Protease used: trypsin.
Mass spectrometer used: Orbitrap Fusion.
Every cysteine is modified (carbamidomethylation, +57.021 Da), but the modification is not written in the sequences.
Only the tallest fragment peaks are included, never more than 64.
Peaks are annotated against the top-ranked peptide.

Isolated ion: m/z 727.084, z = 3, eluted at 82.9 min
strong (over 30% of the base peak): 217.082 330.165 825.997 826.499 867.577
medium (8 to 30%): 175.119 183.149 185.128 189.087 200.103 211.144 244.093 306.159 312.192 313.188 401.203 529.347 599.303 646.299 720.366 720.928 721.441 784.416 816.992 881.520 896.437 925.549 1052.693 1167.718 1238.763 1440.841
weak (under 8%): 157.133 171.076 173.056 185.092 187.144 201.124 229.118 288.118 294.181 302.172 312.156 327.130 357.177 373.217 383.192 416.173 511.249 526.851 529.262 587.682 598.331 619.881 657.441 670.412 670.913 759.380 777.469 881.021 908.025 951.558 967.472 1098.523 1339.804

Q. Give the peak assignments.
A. 175.119 = y1 +R; 529.347 = y5; 657.441 = y6 +K; 867.577 = y8 +PL; 1052.693 = y10 +GK; 526.851 = y10^2+; 1167.718 = y11 +D; 1238.763 = y12 +A; 619.881 = y12^2+; 1339.804 = y13 +T; 670.412 = y13^2+; 1440.841 = y14 +T; 720.928 = y14^2+; 777.469 = y15^2+ +L; 825.997 = y16^2+ +P; 925.549 = y18^2+ +AQ; 217.082 = b2 +TD; 330.165 = b3 +I; 401.203 = b4 +A; 529.262 = b5 +Q; 816.992 = y16-H2O^2+; 881.021 = y17-H2O^2+; 881.520 = y17-NH3^2+; 312.156 = b3-H2O; 383.192 = b4-H2O; 511.249 = b5-H2O; 189.087 = a2; 302.172 = a3; 157.133 = internal IA-CO; 173.056 = internal DG; 183.149 = internal PL-CO; 185.128 = internal IA; 200.103 = internal AQ; 201.124 = internal DI-CO; 211.144 = internal PL; 229.118 = internal DI; 244.093 = internal ADG; 288.118 = internal TAD; 294.181 = internal PLT-H2O; 312.192 = internal PLT; 313.188 = internal IAQ; 599.303 = internal PLTTAD; 670.913 = y13^2+ isotope; 826.499 = y16^2+ isotope

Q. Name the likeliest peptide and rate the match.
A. TDIAQPLTTADGKPLKGALLR, probability 0.99